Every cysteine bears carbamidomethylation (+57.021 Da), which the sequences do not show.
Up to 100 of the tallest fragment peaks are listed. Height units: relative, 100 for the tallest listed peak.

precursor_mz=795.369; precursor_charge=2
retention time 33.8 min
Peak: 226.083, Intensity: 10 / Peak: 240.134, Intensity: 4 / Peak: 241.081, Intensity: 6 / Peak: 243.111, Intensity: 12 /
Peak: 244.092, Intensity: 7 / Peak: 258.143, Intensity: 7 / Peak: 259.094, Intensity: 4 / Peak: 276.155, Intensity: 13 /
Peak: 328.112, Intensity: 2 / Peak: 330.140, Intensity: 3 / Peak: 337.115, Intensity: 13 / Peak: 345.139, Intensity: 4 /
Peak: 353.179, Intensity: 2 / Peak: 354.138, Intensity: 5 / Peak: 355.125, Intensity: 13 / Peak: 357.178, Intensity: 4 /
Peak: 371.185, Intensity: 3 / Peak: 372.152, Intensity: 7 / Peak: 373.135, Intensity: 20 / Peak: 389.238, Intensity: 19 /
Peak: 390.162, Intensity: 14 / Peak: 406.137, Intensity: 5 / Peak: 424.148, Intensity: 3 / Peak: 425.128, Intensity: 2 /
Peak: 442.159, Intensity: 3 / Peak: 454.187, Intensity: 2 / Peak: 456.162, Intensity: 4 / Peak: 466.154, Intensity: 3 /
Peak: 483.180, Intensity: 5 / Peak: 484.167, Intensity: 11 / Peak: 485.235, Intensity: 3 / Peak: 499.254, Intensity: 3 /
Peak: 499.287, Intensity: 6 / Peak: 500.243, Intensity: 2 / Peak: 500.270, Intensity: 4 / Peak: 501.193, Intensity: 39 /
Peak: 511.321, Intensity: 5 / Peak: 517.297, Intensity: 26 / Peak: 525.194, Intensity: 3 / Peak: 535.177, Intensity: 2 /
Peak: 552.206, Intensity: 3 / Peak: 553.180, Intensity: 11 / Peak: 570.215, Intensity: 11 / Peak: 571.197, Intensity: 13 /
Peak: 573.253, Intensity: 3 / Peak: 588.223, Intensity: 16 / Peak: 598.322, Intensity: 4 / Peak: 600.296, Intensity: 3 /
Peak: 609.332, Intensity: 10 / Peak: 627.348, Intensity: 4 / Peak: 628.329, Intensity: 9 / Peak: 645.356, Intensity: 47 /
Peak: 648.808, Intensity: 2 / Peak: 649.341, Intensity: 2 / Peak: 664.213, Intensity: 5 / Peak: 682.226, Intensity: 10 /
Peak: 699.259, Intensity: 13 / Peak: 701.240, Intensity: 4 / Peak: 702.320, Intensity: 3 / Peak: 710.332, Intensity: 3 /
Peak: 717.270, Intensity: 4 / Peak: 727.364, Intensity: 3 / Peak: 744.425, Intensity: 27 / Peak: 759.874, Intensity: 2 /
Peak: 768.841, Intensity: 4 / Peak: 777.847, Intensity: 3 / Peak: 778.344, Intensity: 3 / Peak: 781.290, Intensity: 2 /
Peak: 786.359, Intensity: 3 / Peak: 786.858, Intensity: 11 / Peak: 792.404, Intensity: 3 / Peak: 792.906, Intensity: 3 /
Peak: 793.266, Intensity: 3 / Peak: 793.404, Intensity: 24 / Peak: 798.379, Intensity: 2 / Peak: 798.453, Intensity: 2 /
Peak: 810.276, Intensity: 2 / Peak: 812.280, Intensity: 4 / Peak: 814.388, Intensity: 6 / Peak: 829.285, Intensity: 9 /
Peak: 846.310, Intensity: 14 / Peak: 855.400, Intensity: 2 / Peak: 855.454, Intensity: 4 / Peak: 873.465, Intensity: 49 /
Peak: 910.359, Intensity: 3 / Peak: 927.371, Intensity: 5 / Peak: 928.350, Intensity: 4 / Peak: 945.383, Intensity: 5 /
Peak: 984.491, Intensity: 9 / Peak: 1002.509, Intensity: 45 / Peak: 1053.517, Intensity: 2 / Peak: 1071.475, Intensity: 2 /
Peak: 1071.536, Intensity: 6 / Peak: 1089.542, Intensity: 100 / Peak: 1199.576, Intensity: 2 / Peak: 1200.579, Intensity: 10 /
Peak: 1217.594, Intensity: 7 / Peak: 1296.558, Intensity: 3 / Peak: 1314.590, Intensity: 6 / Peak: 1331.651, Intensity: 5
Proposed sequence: (ac)-SENQSEEVQQIEK (secure)
Elemental formula: C64H104N18O29
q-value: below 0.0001
Order not fixed by the main ion series: S1-E2, E12-K13
Annotation: internal-EN-H2O = 226.08 | b2-H2O = 241.08 | internal-NQ = 243.11 | internal-EN = 244.09 | y2-H2O = 258.14 | b2 = 259.09 | y2 = 276.16 | internal-NQS = 330.14 | a3 = 345.14 | internal-ENQ-H2O = 354.14 | b3-H2O = 355.13 | internal-EVQ = 357.18 | internal-ENQ = 372.15 | b3 = 373.14 | y3 = 389.24 | b4-H2O = 483.18 | b4-NH3 = 484.17 | internal-EVQQ = 485.24 | internal-QQIE = 499.25 | y4-H2O = 499.29 | y4-NH3 = 500.27 | b4 = 501.19 | y4 = 517.30 | b5-H2O = 570.22 | b5-NH3 = 571.20 | b5 = 588.22 | y10-H2O²⁺ = 600.30 | y5-H2O = 627.35 | y5-NH3 = 628.33 | y5 = 645.36 | b6-H2O = 699.26 | b6 = 717.27 | y6 = 744.43 | p-H2O²⁺ = 786.36 | p-NH3²⁺ = 786.86 | b7-NH3 = 829.29 | b7 = 846.31 | y7-H2O = 855.45 | y7 = 873.47 | b8-H2O = 927.37 | b8-NH3 = 928.35 | b8 = 945.38 | y8-H2O = 984.49 | y8 = 1002.51 | y9-H2O = 1071.54 | y9 = 1089.54 | y10-H2O = 1199.58 | y10-NH3 = 1200.58 | y10 = 1217.59 | b11-H2O = 1296.56 | b11 = 1314.59 | y11 = 1331.65

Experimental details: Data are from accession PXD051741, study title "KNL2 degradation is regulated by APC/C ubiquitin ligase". Organism(s): Arabidopsis thaliana. For digestion, trypsin was used. These spectra were measured on maXis.